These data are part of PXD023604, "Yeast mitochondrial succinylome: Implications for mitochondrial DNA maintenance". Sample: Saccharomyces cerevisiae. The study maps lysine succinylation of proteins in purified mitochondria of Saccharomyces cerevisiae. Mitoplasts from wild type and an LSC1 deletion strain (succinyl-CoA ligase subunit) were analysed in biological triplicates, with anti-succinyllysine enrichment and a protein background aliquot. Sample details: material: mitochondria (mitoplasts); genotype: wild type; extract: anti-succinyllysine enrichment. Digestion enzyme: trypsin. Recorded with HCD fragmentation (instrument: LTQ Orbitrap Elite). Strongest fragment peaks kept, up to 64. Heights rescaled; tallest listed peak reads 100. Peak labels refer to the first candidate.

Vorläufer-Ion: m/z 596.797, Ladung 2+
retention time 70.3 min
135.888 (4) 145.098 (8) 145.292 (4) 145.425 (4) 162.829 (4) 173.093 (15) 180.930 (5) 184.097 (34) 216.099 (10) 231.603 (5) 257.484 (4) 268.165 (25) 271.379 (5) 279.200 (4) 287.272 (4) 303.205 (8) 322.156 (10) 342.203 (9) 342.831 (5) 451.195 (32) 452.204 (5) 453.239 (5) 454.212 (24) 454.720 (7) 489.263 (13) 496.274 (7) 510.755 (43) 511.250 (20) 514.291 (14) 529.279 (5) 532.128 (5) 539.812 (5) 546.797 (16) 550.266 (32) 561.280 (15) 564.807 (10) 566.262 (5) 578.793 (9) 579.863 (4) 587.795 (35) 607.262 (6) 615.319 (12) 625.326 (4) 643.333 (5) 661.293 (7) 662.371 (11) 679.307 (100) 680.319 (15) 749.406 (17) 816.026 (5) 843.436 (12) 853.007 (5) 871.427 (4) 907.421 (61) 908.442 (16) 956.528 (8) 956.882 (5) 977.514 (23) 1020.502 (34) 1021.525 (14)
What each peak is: 322.156 = y2 +M[Oxidation]R | 451.195 = y3 +E | 550.266 = y4 +V | 679.307 = y5 +E | 907.421 = y6 +K[Succinyl] | 454.212 = y6++ | 1020.502 = y7 +L | 510.755 = y7++ | 561.280 = y8++ +T | 173.093 = b2 +AT | 514.291 = b4 +LK[Succinyl] | 643.333 = b5 +E | 871.427 = b7 +VE | 661.293 = y5-H2O | 529.279 = y8-CH4SO++ | 268.165 = b3-H2O | 496.274 = b4-H2O | 625.326 = b5-H2O | 145.098 = a2 | 587.795 = prec-H2O++ | 342.203 = internal-LK[Succinyl]
Putative peptide: ATLK[Succinyl]EVEM[Oxidation]R
Probability: 90%
Elemental formula: C49H85N13O19S
Calculated mass: 1191.5805 Da
Matched intensity: 58%
Protein match: ATP synthase subunit gamma, mitochondrial (ATP3, P38077)
Residues: 34-42
Precursor neutral mass: 1191.579 Da